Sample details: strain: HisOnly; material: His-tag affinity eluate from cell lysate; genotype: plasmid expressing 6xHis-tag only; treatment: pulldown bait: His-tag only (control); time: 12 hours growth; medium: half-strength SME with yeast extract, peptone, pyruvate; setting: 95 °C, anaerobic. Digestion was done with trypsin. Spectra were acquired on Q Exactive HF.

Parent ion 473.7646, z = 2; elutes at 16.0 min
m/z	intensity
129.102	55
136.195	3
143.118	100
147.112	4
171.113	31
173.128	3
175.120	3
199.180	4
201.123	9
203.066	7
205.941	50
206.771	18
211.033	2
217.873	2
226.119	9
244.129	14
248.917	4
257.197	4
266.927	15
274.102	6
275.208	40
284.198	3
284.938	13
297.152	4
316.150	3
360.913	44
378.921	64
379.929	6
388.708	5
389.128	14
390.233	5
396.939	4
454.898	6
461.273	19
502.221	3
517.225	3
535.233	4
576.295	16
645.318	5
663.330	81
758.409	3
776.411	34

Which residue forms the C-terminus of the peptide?
Lysine (K).

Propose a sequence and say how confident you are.
GLISDADKK, 99%

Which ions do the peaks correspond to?
  129.102 y1-18
  143.118 a2
  147.112 y1
  171.113 b2
  173.128 internal IS-28
  201.123 internal IS
  203.066 internal SD
  244.129 internal DK
  257.197 y2-18
  274.102 internal SDA
  275.208 y2
  284.198 b3
  316.150 internal ISD
  388.708 y7^2
  389.128 internal SDAD
  390.233 y3
  461.273 y4
  576.295 y5
  645.318 y6-18
  663.330 y6
  758.409 y7-18
  776.411 y7

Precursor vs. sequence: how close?
m/z (calc) = 473.7638; error = +1.6 ppm.

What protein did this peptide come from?
Glutaredoxin-like protein (PF0094, E7FHW3), residues 2 to 10.

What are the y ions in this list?
y1, y2, y3, y4, y5, y6 and y7.

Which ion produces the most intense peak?
Peak at m/z 143.118, assigned a2: the first 2 residues (GL), charge 1+, minus CO.